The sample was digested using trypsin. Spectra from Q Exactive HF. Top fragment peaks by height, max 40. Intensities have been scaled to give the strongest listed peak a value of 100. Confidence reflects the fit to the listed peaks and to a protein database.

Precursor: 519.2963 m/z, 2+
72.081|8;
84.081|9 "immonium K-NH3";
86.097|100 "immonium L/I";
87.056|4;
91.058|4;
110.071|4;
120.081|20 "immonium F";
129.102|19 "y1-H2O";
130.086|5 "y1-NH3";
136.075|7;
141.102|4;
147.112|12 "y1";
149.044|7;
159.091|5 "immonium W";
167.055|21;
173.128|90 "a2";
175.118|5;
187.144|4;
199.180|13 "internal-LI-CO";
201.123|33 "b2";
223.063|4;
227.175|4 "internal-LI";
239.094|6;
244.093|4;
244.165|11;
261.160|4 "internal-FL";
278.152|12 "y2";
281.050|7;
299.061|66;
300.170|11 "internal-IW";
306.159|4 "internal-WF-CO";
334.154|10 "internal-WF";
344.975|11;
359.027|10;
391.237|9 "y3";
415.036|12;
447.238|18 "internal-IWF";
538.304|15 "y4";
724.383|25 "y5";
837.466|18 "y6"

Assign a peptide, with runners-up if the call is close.
SLIWFLMK (very strong)

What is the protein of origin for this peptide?
Oxysterol-binding protein (A0A7M7H4X3), residues 379 to 386.

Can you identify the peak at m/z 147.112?
m/z 147.112: y1, the last residue (K), charge 1+.

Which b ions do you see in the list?
b2.